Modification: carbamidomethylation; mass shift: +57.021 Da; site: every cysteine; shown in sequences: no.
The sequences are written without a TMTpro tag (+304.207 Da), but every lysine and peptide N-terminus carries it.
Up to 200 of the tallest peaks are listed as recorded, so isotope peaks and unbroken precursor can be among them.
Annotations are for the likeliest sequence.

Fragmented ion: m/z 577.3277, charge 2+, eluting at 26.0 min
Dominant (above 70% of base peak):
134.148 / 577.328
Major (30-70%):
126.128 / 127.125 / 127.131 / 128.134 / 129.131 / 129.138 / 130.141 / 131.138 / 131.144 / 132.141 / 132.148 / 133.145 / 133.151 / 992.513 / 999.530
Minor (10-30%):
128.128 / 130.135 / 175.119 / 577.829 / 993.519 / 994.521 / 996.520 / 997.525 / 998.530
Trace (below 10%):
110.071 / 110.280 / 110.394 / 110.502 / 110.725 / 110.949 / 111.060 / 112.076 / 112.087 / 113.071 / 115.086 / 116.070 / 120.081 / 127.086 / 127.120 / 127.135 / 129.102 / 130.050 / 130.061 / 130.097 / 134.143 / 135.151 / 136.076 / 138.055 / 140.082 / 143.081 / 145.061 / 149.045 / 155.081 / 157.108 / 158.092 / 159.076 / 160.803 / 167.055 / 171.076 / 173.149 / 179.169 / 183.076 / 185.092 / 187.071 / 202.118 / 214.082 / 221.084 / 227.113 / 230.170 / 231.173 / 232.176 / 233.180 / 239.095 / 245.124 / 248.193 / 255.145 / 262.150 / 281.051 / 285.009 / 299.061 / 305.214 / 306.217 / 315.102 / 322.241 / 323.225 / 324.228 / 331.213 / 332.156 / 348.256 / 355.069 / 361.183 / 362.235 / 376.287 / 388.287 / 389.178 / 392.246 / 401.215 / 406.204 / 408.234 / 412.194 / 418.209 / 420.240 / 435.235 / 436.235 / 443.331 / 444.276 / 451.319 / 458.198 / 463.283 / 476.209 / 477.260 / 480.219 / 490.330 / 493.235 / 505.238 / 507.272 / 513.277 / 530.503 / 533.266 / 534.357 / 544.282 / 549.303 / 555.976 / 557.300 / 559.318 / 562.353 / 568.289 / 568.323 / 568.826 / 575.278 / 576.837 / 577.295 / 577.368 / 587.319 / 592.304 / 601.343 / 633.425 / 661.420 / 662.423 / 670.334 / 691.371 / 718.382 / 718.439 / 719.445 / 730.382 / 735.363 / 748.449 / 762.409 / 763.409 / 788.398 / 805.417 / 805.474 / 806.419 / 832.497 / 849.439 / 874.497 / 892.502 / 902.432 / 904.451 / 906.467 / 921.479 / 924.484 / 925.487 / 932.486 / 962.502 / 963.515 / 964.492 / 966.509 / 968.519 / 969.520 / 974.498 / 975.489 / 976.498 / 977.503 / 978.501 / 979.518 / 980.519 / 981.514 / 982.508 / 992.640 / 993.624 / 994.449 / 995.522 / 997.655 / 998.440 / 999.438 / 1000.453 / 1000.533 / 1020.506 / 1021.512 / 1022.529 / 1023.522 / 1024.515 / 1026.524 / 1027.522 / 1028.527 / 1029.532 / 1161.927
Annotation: 175.12 y1, 262.15 y2, 406.20 y4, 493.24 y5, 592.30 y6, 691.37 y7, 762.41 y8, 392.25 b1, 463.28 b2, 562.35 b3, 661.42 b4, 748.45 b5, 805.47 b6, 892.50 b7, 157.11 y1-H2O, 158.09 y1-NH3, 245.12 y2-NH3, 332.16 y3-NH3, 389.18 y4-NH3, 476.21 y5-NH3, 575.28 y6-NH3, 874.50 b7-H2O, 534.36 a3, 633.43 a4, 568.32 precursor-H2O 2+, 577.33 precursor 2+, 112.09 imm R-NH3, 305.21 cleaved tag, 126.13 reporter ion, 127.12 reporter ion, 127.13 reporter ion, 127.13 reporter ion, 127.14 reporter ion, 128.13 reporter ion, 128.13 reporter ion, 129.13 reporter ion, 129.14 reporter ion, 130.14 reporter ion, 130.14 reporter ion, 131.14 reporter ion, 131.14 reporter ion, 132.14 reporter ion, 132.15 reporter ion, 133.15 reporter ion, 133.15 reporter ion, 134.14 reporter ion, 134.15 reporter ion, 135.15 reporter ion, 306.22 cleaved tag isotope, 568.83 precursor-H2O 2+ isotope, 577.83 precursor 2+ isotope, 662.42 b4 isotope, 763.41 y8 isotope
Leading candidate: SAVVSGSSR
Estimated confidence: firm
Lower-ranked matches: none
Modifications: only the fixed ones | Molecular formula: C41[13C]7H85N13[15N]2O17 | Monoisotopic mass: 1152.6423 Da | Precursor error: -1.3 ppm | Bond coverage: 8 of 8 | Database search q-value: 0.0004 | Precursor neutral mass: 1152.641 Da | Stretches of unproven order: none

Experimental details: Sample: Homo sapiens. Protein digestion was performed with trypsin. Which instrument and fragmentation? Orbitrap Exploris 480 and HCD.